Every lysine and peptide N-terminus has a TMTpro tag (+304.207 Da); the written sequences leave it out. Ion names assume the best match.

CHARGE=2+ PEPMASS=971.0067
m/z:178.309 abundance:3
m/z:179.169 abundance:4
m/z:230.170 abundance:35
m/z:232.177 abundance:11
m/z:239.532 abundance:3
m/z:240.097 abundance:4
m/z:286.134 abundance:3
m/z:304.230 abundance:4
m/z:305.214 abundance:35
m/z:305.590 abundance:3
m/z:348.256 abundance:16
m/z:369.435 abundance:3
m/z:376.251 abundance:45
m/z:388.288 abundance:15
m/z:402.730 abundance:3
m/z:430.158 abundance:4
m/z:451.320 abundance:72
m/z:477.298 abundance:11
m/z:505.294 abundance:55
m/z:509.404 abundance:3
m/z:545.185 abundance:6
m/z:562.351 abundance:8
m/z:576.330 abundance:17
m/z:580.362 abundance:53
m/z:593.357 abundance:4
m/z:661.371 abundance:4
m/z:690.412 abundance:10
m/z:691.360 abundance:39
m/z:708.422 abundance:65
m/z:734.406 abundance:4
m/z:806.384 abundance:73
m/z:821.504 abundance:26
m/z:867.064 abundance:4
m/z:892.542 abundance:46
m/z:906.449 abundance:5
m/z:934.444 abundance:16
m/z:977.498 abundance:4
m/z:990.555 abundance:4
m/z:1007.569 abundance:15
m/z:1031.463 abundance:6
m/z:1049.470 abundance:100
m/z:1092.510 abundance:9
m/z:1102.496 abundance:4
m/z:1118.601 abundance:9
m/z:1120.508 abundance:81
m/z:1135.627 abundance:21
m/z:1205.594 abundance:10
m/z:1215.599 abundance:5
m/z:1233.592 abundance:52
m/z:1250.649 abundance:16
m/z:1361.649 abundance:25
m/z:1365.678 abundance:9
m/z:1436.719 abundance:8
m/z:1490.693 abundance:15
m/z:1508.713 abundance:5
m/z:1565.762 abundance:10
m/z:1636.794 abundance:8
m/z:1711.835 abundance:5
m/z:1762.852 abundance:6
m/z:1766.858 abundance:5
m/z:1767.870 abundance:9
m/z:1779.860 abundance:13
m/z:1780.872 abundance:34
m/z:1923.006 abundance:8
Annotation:
- 451.320: y1
- 580.362: y2
- 708.422: y3
- 821.504: y4
- 892.542: y5
- 1007.569: y6
- 1135.627: y7
- 1250.649: y8
- 1365.678: y9
- 1436.719: y10
- 1565.762: y11
- 376.251: b1
- 505.294: b2
- 576.330: b3
- 691.360: b4
- 806.384: b5
- 934.444: b6
- 1049.470: b7
- 1120.508: b8
- 1233.592: b9
- 1361.649: b10
- 1490.693: b11
- 562.351: y2-H2O
- 690.412: y3-H2O
- 1118.601: y7-NH3
- 1031.463: b7-H2O
- 1102.496: b8-H2O
- 348.256: a1
- 477.298: a2
- 906.449: a6
- 1092.510: a8
- 1205.594: a9
- 430.158: int AN[+0.9840]DQ
- 305.214: intact tag
Suggested sequence: AEAN[+0.9840]DQDAIQEK (confident)
Modified residues: deamidation on N4 | Molecular formula: C69[13C]14H135N17[15N]4O31 | Theoretical neutral mass: 1939.9984 Da | Mass error: +0.2 ppm | Share of listed intensity explained: 82% | Bonds covered: 11 of 11 | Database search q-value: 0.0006 | Protein: Myotilin (Myot, Q9JIF9) | Residues: 233-244 | Taxon: Mus musculus | Observed mass: 1939.999 Da | Residues the ladder does not order: none

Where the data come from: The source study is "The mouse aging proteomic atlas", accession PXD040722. Sampled organism(s): Mus musculus. Sample conditions: strain: C57BL/6J; genotype: wild type; mixed in run: ages 6, 15, 24 and 30 months. The peptides come from proteins digested with trypsin. Spectra from Orbitrap Fusion Lumos.